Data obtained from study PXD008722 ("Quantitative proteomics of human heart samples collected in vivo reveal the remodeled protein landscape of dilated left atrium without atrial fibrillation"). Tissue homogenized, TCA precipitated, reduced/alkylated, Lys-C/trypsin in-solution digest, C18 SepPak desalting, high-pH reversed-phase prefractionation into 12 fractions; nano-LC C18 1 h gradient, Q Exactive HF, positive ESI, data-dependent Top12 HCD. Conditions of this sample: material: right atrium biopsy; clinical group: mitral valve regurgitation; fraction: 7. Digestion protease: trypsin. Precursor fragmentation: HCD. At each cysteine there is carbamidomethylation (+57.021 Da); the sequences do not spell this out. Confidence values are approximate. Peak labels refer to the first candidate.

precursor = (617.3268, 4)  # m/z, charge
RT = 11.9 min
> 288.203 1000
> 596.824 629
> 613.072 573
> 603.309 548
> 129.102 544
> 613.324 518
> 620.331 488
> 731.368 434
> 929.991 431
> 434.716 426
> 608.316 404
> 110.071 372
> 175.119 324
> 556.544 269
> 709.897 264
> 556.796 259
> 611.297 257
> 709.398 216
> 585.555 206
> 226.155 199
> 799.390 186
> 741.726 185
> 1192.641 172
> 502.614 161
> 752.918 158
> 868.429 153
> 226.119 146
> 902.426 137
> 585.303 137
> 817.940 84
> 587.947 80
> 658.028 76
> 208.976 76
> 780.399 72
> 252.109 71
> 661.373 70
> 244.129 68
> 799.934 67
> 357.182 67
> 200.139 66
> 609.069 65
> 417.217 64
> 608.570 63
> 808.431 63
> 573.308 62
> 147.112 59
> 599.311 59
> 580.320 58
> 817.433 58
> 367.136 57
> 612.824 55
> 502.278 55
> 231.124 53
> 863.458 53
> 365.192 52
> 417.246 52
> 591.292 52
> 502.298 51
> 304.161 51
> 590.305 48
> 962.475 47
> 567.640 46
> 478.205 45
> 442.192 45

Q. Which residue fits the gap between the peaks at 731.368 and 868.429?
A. The gap comes to 137.061. The residue that fits is histidine (H), residue mass 137.059.

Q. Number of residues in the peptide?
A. Residue count: 21.

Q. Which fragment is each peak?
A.
y1 175.119
y2 304.161
y3 417.246
y5 603.309
y6 731.368
y7 868.429
y7++ 434.716
y10 1192.641
y10++ 596.824
y12++ 709.398
y13++ 752.918
y13+++ 502.278
y14++ 817.433
y16++ 929.991
y16+++ 620.331
y17+++ 658.028
y19+++ 741.726
y19++++ 556.544
b2 244.129
b5 608.316
b7++ 417.217
b8 962.475
b14++ 799.934
y5-H2O 585.303
y6-H2O++ 357.182
y14-H2O++ 808.431
b2-H2O 226.119
b4-NH3 478.205
b5-H2O 590.305
b5-NH3 591.292
a5 580.320
precursor-H2O++++ 612.824
precursor-NH3++++ 613.072
int(PK) 226.155
int(HN) 252.109
int(HNI) 365.192
int(DHN) 367.136
int(PQES) 442.192
H immonium 110.071
y19++++ isotope 556.796
precursor-NH3++++ isotope 613.324
y12++ isotope 709.897
y14++ isotope 817.940

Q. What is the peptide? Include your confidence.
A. KDHNIPQESPKPVKHQGELER
Confidence: secure